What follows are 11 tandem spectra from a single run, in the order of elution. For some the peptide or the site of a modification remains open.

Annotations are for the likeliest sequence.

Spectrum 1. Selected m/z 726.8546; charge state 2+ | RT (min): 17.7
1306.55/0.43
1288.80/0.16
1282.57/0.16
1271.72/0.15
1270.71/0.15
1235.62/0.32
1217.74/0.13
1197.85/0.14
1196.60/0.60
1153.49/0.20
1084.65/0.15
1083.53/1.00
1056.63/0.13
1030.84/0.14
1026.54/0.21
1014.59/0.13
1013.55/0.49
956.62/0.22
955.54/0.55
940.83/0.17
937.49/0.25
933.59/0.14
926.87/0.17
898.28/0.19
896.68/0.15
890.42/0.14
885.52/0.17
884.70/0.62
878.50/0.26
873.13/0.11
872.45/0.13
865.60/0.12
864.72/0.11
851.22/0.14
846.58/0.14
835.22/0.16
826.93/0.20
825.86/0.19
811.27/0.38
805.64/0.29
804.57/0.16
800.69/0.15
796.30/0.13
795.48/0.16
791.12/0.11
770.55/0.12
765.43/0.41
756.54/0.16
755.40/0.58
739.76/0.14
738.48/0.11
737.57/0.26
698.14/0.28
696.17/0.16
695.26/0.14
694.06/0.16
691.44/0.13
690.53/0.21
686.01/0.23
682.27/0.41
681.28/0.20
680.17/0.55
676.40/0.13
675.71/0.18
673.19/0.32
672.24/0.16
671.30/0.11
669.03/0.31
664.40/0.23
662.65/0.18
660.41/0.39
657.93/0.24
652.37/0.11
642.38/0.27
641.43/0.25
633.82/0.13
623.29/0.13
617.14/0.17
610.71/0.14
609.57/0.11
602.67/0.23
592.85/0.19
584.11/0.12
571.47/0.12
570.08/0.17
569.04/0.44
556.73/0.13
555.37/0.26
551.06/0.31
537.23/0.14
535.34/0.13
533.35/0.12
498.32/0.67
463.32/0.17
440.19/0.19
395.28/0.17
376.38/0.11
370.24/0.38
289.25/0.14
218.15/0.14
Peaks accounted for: 218.15 -> y_2, 289.25 -> y_3, 440.19 -> y_4, 698.14 -> y_6, 811.27 -> y_7, 898.28 -> y_8, 955.54 -> y_9, 1026.54 -> y_10, 1083.53 -> y_11, 1196.60 -> y_12, 370.24 -> b_3, 498.32 -> b_5, 555.37 -> b_6, 642.38 -> b_7, 755.40 -> b_8, 1013.55 -> b_10, 1235.62 -> b_12, 1306.55 -> b_13, 537.23 -> b_6-H2O, 756.54 -> b_8 isotope, 956.62 -> y_9 isotope, 1014.59 -> b_10 isotope, 1084.65 -> y_11 isotope
Peptide: KQLGAGSIEEC[Trioxidation]AAK (prob. 0.90)
Precursor neutral mass: 1451.695 Da

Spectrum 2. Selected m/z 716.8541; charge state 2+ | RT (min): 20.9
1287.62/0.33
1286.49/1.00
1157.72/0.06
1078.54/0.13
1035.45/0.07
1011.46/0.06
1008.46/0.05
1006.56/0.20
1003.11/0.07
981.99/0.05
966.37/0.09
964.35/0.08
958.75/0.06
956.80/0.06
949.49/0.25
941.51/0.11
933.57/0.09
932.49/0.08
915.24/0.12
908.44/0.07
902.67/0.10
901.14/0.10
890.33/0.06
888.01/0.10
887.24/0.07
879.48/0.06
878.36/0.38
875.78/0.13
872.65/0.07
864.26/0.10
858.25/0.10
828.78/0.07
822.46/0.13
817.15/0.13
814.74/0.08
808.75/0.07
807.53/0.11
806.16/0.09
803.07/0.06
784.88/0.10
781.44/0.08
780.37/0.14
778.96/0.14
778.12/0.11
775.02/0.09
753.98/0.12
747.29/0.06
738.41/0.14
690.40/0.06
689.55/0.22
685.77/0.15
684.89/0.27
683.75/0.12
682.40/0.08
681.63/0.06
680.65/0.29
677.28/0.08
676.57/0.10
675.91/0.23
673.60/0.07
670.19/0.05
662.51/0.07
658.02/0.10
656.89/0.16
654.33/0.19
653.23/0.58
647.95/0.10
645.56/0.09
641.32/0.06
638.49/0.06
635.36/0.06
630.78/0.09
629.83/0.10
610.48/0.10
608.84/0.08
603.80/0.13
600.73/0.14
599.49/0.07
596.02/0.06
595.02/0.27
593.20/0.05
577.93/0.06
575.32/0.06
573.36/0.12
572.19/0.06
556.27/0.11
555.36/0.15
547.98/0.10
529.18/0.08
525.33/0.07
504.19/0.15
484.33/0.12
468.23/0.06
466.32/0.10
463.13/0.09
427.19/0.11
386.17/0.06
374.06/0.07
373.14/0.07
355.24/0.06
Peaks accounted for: 427.19 -> y_3, 653.23 -> y_5, 878.36 -> y_7, 949.49 -> y_8, 1078.54 -> y_9, 603.80 -> y_10++, 355.24 -> b_3, 484.33 -> b_4, 555.36 -> b_5, 780.37 -> b_7, 1006.56 -> b_9, 1157.72 -> b_10, 1286.49 -> b_11, 654.33 -> y_5 isotope, 879.48 -> y_7 isotope, 1287.62 -> b_11 isotope
Peptide: LIQEAPKPEC[Trioxidation]EK (prob. 0.90)
Precursor neutral mass: 1431.694 Da

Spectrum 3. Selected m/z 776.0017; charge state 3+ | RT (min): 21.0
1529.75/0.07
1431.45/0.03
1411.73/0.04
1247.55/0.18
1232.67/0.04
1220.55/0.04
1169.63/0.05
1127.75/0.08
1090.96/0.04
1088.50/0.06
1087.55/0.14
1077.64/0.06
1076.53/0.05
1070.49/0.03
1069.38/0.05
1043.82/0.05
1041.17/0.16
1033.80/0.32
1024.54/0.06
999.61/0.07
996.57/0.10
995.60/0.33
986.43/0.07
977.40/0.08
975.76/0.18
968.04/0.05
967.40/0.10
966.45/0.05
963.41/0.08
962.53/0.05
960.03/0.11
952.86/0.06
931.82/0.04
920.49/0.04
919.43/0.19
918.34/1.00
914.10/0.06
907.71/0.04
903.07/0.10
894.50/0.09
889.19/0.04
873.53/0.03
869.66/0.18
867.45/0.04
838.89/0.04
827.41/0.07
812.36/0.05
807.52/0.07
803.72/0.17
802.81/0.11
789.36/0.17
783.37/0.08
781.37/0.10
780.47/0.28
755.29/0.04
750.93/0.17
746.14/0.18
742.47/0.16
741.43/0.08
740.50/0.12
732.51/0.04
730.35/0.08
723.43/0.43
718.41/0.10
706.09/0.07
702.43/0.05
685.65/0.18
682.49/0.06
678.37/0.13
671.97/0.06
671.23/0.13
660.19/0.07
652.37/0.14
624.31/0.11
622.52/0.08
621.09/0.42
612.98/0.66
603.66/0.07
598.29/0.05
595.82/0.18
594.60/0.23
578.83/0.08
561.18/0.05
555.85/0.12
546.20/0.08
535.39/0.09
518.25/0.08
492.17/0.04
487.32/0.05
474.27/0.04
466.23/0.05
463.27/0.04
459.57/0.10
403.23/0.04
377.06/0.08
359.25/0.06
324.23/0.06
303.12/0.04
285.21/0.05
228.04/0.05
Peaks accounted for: -
Peptide: unassigned
Precursor neutral mass: 2324.983 Da

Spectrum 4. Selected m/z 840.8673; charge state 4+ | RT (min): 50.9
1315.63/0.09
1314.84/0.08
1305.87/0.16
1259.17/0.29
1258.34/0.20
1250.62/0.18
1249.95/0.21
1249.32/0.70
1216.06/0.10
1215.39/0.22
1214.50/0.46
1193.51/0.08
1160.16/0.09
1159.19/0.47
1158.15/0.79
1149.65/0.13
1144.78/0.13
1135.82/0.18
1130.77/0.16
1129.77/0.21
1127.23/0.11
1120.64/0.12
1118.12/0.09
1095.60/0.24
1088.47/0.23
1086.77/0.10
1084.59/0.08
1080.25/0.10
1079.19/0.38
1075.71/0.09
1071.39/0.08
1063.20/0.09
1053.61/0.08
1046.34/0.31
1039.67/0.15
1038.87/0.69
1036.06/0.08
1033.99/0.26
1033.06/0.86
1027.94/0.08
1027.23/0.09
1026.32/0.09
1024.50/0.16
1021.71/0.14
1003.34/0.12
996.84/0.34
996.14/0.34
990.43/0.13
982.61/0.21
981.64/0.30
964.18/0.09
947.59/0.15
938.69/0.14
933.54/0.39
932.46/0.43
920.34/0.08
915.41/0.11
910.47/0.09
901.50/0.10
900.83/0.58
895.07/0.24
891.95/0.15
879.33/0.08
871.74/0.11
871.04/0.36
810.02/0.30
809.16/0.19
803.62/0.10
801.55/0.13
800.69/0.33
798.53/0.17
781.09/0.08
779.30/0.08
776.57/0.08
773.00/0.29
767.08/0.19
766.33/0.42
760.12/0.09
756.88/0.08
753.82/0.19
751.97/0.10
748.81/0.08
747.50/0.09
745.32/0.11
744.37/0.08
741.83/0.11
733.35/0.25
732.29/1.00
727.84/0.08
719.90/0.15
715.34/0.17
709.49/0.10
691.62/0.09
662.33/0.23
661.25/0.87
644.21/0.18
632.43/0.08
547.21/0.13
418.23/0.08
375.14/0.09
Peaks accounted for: 418.23 -> y_3, 547.21 -> y_4, 661.25 -> y_5, 732.29 -> y_6, 932.46 -> y_8, 996.14 -> y_25+++, 1038.87 -> y_26+++, 375.14 -> b_3, 709.49 -> b_11++, 895.07 -> b_14++, 1079.19 -> b_17++, 1129.77 -> b_18++, 1158.15 -> b_19++, 1214.50 -> b_20++, 1258.34 -> b_21++, 1314.84 -> b_22++, 981.64 -> b_25+++, 915.41 -> y_8-NH3, 662.33 -> y_5 isotope, 733.35 -> y_6 isotope
Peptide: M[Oxidation]VQEQC[Carbamidomethyl]C[Carbamidomethyl]HSQLEELHC[Carbamidomethyl]ATGISLANEQDR picked at isotope +1 (prob. 0.90)
Precursor neutral mass: 3359.440 Da (M+1 peak)

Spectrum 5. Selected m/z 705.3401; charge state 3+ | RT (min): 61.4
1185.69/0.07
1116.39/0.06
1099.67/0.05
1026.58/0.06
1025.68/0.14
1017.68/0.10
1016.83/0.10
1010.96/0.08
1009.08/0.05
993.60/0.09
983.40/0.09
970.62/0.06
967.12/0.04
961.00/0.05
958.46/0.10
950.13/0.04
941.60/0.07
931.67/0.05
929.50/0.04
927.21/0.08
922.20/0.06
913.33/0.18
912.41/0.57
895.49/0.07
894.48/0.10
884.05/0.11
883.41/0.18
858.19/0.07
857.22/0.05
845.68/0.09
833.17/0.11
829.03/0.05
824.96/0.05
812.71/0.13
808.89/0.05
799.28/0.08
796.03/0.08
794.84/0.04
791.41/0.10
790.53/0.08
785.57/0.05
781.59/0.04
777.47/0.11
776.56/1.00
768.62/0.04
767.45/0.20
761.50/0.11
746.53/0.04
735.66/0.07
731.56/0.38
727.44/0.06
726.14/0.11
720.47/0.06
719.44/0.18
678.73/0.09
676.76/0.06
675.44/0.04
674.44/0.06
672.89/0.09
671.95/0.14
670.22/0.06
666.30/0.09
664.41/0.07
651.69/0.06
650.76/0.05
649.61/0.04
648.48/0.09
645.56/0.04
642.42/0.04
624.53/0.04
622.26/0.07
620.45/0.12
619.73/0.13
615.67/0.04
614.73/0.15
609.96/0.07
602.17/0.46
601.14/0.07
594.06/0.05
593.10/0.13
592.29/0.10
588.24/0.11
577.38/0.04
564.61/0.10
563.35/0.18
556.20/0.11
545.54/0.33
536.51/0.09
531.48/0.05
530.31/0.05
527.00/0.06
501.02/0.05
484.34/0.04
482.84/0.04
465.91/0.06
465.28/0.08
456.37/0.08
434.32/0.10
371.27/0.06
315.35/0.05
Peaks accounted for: 434.32 -> y_4, 664.41 -> y_6, 912.41 -> y_8, 833.17 -> y_14++, 883.41 -> y_15++, 719.44 -> b_6, 929.50 -> b_8, 465.28 -> b_8++, 545.54 -> b_9++, 602.17 -> b_10++, 726.14 -> b_12++, 970.62 -> b_17++, 536.51 -> b_9-H2O++, 563.35 -> y_5 or b_5, 593.10 -> b_10-H2O++ or y_10++, 767.45 -> b_13-H2O++ or y_13-H2O++, 776.56 -> y_13++ or b_13++, 720.47 -> b_6 isotope, 913.33 -> y_8 isotope
Peptide: YGQTIRPIC[Carbamidomethyl]LPC[Trioxidation]TEGTTR (prob. 0.65)
Precursor neutral mass: 2112.998 Da

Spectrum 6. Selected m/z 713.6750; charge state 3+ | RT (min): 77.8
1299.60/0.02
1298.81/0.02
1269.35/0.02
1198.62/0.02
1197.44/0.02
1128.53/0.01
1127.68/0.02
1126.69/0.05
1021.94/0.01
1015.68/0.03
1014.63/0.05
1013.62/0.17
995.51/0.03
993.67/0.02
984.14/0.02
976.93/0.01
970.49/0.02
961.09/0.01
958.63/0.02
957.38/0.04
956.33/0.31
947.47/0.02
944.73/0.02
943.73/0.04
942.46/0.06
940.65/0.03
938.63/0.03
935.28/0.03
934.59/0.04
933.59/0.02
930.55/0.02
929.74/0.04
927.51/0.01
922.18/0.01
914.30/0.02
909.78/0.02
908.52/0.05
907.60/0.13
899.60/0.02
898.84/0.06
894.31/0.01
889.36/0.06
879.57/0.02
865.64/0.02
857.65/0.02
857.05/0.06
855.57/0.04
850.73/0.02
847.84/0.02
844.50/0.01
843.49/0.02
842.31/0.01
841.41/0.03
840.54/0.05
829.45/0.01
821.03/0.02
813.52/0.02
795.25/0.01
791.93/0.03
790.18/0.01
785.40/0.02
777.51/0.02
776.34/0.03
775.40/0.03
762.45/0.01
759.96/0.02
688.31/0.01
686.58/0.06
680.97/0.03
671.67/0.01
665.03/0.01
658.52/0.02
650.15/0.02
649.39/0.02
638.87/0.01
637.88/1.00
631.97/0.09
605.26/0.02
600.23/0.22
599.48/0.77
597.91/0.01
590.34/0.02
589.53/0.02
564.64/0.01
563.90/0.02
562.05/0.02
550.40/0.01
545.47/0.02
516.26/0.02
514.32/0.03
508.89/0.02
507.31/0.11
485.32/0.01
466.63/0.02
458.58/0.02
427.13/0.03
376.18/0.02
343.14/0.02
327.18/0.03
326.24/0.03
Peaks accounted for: 326.24 -> y_2, 427.13 -> y_3, 956.33 -> y_8, 599.48 -> y_11++, 942.46 -> b_8, 1298.81 -> b_12, 775.40 -> b_15++, 857.05 -> b_16++, 907.60 -> b_17++, 507.31 -> y_9++ or b_9++, 1013.62 -> b_9 or y_18++, 957.38 -> y_8 isotope
Peptide: IFFHLNAVALGDGGHYTC[Trioxidation]R (prob. 0.85)
Precursor neutral mass: 2138.003 Da

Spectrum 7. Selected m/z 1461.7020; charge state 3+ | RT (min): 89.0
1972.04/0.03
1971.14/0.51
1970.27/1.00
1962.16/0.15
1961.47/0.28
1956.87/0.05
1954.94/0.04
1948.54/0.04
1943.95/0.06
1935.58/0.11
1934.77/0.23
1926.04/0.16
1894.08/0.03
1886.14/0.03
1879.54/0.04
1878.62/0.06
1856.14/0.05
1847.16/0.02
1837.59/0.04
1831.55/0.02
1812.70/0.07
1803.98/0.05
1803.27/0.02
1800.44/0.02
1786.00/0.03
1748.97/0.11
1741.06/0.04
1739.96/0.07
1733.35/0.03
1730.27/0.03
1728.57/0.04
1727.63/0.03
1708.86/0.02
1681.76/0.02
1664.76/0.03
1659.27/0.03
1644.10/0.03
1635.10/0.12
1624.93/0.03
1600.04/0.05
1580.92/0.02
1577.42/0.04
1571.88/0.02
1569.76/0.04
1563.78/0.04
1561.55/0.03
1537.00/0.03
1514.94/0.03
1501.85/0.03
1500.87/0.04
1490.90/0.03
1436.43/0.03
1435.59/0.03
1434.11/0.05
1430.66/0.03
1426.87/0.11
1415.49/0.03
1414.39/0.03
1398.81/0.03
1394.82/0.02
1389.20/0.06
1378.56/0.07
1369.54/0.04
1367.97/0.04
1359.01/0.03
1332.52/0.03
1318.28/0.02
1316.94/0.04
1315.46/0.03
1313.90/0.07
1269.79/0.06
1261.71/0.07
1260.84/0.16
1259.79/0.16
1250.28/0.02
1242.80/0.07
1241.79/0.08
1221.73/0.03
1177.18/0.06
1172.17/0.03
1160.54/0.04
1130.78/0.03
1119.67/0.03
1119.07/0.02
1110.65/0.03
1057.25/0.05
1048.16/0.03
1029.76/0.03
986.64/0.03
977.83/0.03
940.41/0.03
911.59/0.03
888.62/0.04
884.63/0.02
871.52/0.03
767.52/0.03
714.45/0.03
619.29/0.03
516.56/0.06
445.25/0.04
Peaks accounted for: 445.25 -> y_4, 1500.87 -> y_13, 1259.79 -> b_11, 1057.25 -> b_18++, 1635.10 -> b_27++, 1934.77 -> b_32++, 1970.27 -> b_33++, 1426.87 -> b_36+++, 1260.84 -> b_11 isotope, 1501.85 -> y_13 isotope
Peptide: EKESQDKTLSLPELEQQ[Deamidated]QEQQQEQQQEQVQMLAPLES (prob. 0.15); else EKESQDKTLSLPELEQQQ[Deamidated]EQQQEQQQEQVQMLAPLES (prob. 0.15); else EKESQDKTLSLPELEQ[Deamidated]QQEQQQEQQQEQVQMLAPLES (prob. 0.15); else EKESQ[Deamidated]DKTLSLPELEQQQEQQQEQQQEQVQMLAPLES (prob. 0.10)
Same sequence; the site is what is uncertain.
Precursor neutral mass: 4382.084 Da

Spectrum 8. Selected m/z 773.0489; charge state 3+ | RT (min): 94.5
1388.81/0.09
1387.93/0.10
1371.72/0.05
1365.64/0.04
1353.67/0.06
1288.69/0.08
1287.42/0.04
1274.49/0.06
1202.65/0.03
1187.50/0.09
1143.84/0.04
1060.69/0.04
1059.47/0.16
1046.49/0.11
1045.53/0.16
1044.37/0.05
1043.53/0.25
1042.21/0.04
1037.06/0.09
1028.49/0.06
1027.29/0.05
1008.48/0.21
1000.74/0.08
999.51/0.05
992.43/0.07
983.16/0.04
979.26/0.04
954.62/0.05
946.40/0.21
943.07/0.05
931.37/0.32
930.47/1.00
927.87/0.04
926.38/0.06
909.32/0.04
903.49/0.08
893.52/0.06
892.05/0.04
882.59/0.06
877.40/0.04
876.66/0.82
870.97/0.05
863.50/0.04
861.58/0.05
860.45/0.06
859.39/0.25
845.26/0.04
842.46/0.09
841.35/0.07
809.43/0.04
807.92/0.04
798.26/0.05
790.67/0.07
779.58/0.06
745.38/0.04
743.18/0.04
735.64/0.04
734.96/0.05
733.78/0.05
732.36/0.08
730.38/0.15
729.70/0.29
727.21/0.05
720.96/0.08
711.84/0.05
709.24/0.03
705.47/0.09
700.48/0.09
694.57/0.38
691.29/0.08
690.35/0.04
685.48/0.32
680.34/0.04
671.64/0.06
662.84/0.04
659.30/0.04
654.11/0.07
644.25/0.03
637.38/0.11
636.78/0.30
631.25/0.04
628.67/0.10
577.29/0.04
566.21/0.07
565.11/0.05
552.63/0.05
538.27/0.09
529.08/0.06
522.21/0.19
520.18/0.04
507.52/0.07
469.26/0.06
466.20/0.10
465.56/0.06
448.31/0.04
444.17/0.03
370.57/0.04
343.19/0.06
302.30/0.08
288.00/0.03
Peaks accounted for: 705.47 -> y_6, 930.47 -> y_8, 1043.53 -> y_9, 522.21 -> y_9++, 636.78 -> y_11++, 729.70 -> y_12++, 779.58 -> y_13++, 807.92 -> y_14++, 876.66 -> y_15++, 1008.48 -> y_17++, 1059.47 -> y_18++, 302.30 -> b_3, 566.21 -> b_5, 859.39 -> b_8, 1045.53 -> b_9, 694.57 -> b_12++, 720.96 -> y_12-H2O++, 685.48 -> b_12-H2O++, 538.27 -> a_5, 860.45 -> b_8 isotope, 931.37 -> y_8 isotope, 1044.37 -> y_9 isotope, 1046.49 -> b_9 isotope
Peptide: SITC[Trioxidation]IHGVWTQLPQC[Carbamidomethyl]VAIDK (prob. 0.90)
Precursor neutral mass: 2316.125 Da

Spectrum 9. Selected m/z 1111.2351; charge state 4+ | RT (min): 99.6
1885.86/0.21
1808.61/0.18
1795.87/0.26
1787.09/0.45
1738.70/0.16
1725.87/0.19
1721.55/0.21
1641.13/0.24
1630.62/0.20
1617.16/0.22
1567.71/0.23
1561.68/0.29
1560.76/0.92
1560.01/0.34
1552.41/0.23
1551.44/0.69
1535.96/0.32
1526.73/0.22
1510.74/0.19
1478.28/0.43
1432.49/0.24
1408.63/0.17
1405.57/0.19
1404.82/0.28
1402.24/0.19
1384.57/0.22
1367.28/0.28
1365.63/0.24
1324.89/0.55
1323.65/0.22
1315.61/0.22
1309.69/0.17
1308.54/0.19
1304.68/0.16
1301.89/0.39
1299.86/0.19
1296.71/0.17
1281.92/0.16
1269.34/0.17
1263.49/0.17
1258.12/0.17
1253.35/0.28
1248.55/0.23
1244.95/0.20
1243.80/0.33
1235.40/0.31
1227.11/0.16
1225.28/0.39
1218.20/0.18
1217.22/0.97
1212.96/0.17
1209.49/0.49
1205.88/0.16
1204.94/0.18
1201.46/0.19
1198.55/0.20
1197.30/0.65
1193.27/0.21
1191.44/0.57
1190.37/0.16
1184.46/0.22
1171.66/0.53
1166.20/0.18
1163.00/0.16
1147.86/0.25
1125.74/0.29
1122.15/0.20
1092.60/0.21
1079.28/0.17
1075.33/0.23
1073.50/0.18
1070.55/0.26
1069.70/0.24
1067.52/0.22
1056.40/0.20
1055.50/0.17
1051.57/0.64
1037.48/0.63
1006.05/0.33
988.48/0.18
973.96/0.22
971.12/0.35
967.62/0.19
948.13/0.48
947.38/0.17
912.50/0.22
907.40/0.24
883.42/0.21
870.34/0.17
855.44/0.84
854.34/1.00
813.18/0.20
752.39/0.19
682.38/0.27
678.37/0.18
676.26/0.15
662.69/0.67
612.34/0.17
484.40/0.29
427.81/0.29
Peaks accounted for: 854.34 -> y_7, 427.81 -> y_7++, 967.62 -> y_8, 484.40 -> y_8++, 1323.65 -> y_11, 1051.57 -> y_19++, 1166.20 -> y_21++, 1301.89 -> y_24++, 1560.76 -> y_28++, 907.40 -> b_7, 1079.28 -> b_9, 1235.40 -> b_11, 1006.05 -> b_18++, 1560.01 -> b_29++, 1738.70 -> b_32++, 947.38 -> b_8-NH3, 1243.80 -> b_22-H2O++, 1551.44 -> b_29-H2O++
Peptide: QMLC[Carbamidomethyl]TC[Carbamidomethyl]LGN[Deamidated]GVSC[Carbamidomethyl]QETAVTQTYGGNSNGEPC[Carbamidomethyl]VLPFTYNGR (prob. 0.80); else Q[Deamidated]MLC[Carbamidomethyl]TC[Carbamidomethyl]LGNGVSC[Carbamidomethyl]QETAVTQTYGGNSNGEPC[Carbamidomethyl]VLPFTYNGR (prob. 0.05)
Same sequence; the site is what is uncertain.
Precursor neutral mass: 4440.911 Da

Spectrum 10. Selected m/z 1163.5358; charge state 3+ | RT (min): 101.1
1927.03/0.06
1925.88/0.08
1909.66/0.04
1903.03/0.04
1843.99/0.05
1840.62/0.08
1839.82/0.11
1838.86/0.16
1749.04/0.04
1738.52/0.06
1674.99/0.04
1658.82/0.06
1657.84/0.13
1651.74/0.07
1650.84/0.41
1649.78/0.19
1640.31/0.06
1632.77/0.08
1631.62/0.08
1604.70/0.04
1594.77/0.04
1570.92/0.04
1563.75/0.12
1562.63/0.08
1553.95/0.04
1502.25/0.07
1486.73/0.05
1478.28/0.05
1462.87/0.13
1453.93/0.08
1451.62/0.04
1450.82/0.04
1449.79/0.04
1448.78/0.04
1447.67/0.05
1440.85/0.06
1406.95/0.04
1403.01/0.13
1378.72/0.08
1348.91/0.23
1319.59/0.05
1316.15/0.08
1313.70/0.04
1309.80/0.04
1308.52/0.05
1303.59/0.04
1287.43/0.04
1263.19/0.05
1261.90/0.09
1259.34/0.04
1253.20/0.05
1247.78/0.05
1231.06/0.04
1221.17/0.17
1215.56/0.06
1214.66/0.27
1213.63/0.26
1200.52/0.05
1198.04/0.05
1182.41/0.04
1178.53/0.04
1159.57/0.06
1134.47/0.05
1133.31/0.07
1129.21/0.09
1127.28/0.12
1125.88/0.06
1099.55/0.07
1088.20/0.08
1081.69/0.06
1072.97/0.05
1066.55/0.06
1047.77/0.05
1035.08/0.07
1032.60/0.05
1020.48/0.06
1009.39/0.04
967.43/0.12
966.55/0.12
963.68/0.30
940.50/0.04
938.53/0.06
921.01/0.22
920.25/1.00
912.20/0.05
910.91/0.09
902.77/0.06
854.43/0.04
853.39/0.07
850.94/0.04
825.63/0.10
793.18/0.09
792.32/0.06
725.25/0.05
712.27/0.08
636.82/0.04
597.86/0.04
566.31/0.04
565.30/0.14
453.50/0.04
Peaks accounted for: 565.30 -> y_4, 1099.55 -> y_8, 1214.66 -> y_9, 1313.70 -> y_10, 920.25 -> y_15++, 963.68 -> y_16++, 1020.48 -> y_17++, 1261.90 -> y_20++, 1403.01 -> y_23++, 853.39 -> b_7, 966.55 -> b_8, 1449.79 -> b_11, 1562.63 -> b_12, 1649.78 -> b_13, 825.63 -> b_13++, 1348.91 -> b_22++, 1462.87 -> b_24++, 1657.84 -> b_27++, 1129.21 -> b_19-H2O++, 1453.93 -> b_24-H2O++, 938.53 -> a_8, 1088.20 -> y_26+++ or b_18++, 1631.62 -> y_26++ or b_13-H2O, 566.31 -> y_4 isotope, 854.43 -> b_7 isotope, 1215.56 -> y_9 isotope, 1450.82 -> b_11 isotope
Peptide: NIWRDPALC[Carbamidomethyl]C[Carbamidomethyl]YLSPGDEQVN[Deamidated]C[Carbamidomethyl]FNINYLR (prob. 0.75); else NIWRDPALC[Carbamidomethyl]C[Carbamidomethyl]YLSPGDEQVNC[Carbamidomethyl]FN[Deamidated]INYLR (prob. 0.10)
Same sequence; the site is what is uncertain.
Precursor neutral mass: 3487.586 Da

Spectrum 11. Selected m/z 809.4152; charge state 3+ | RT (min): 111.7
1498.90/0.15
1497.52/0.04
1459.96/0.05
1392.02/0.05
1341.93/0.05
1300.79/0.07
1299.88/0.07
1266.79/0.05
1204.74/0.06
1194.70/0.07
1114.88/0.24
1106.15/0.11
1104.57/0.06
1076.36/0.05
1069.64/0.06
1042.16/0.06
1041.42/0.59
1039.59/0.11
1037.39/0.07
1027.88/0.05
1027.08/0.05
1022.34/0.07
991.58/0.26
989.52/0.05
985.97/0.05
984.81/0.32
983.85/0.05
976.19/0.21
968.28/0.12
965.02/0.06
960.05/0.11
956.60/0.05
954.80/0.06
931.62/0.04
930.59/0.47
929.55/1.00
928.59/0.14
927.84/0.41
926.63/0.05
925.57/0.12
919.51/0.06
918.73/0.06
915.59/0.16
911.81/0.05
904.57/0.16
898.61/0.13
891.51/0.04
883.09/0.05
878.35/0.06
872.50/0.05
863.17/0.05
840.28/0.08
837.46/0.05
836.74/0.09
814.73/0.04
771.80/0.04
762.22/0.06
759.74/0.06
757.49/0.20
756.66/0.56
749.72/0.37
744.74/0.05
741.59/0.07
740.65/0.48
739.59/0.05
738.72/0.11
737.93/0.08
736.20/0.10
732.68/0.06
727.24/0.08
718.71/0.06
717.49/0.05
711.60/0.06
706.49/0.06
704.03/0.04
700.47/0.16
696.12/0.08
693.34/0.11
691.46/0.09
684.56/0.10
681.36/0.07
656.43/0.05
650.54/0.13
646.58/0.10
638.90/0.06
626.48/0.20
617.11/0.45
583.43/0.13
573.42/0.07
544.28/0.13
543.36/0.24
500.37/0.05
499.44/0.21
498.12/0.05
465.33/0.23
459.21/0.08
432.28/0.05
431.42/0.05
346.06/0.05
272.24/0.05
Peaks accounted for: 272.24 -> y_2, 499.44 -> y_5, 646.58 -> y_6, 717.49 -> y_7, 929.55 -> y_9, 465.33 -> y_9++, 543.36 -> y_10++, 617.11 -> y_11++, 756.66 -> y_13++, 927.84 -> y_16++, 984.81 -> y_17++, 1041.42 -> y_18++, 1114.88 -> y_19++, 459.21 -> b_4, 573.42 -> b_5, 915.59 -> b_8, 1194.70 -> b_10, 749.72 -> b_12++, 700.47 -> y_7-NH3, 656.43 -> b_6-H2O, 898.61 -> b_8-NH3, 740.65 -> b_12-H2O++, 500.37 -> y_5 isotope, 930.59 -> y_9 isotope
Peptide: VVFLNTQLC[Trioxidation]QFRPDAFGGLPR (prob. 0.85)
Precursor neutral mass: 2425.224 Da

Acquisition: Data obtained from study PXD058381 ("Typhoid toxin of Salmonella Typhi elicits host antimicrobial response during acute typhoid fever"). The sample was sourced from Homo sapiens. Plasma proteomics of human participants challenged with wild-type toxigenic or toxin-negative Salmonella Typhi, compared with uninfected baseline samples. The study asks which host proteins are released in response to typhoid toxin during bacteraemia. Experimental condition: material: blood plasma, immunodepleted of 14 abundant proteins. Cleavage enzyme: trypsin. Mass spectrometer LTQ Orbitrap Elite, fragmentation CID. Fragment m/z values are accurate only to about 0.5.